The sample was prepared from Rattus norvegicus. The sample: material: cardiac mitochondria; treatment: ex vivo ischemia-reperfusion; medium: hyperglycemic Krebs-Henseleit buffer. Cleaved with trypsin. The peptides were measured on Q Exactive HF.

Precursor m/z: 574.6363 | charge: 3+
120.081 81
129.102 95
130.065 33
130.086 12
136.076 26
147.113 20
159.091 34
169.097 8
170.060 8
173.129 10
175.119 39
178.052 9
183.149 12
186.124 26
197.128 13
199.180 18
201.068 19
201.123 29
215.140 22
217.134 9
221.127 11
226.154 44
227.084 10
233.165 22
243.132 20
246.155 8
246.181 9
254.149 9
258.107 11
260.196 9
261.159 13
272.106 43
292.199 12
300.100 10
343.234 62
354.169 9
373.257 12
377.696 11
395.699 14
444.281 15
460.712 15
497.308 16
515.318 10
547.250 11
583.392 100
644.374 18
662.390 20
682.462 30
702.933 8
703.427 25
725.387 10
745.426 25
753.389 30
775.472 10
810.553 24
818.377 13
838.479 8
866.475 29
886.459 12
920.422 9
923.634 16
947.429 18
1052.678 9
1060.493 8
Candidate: M[+15.9949]GKLEGWELFATPKV (98%)
Molecular formula: C80H124N18O22S
Calculated mass: 1720.8858 Da
Error: +0.7 ppm
Intensity explained: 23%
Bonds covered: 7 of 14
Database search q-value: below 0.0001
Source protein: NADH dehydrogenase [ubiquinone] 1 alpha subcomplex subunit 11 (Ndufa11, Q80W89)
Location: 127-141
Organism: Rattus norvegicus
Precursor neutral mass: 1720.887 Da
Fragment annotation:
120.081 81 immonium F
129.102 95 ?
130.065 33 ?
130.086 12 ?
136.076 26 ?
147.113 20 ?
159.091 34 immonium W
169.097 8 ?
170.060 8 ?
173.129 10 ?
175.119 39 ?
178.052 9 ?
183.149 12 ?
186.124 26 ?
197.128 13 ?
199.180 18 ?
201.068 19 ?
201.123 29 ?
215.140 22 ?
217.134 9 ?
221.127 11 ?
226.154 44 ?
227.084 10 ?
233.165 22 ?
243.132 20 ?
246.155 8 ?
246.181 9 y2
254.149 9 ?
258.107 11 ?
260.196 9 ?
261.159 13 ?
272.106 43 ?
292.199 12 ?
300.100 10 ?
343.234 62 y3
354.169 9 ?
373.257 12 ?
377.696 11 ?
395.699 14 ?
444.281 15 y4
460.712 15 ?
497.308 16 y5-H2O
515.318 10 y5
547.250 11 ?
583.392 100 ?
644.374 18 y6-H2O
662.390 20 y6
682.462 30 ?
702.933 8 ?
703.427 25 ?
725.387 10 ?
745.426 25 ?
753.389 30 ?
775.472 10 y7
810.553 24 ?
818.377 13 b7
838.479 8 ?
866.475 29 ?
886.459 12 ?
920.422 9 ?
923.634 16 ?
947.429 18 b8
1052.678 9 ?
1060.493 8 ?
Probable co-eluting peptide: AC[+125.0477]QELELKVPLVVR (3+), giving 175.119 = y1; 300.100 = b2; 373.257 = y3; 583.392 = y5; 682.462 = y6; 810.553 = y7; 923.634 = y8; 1052.678 = y9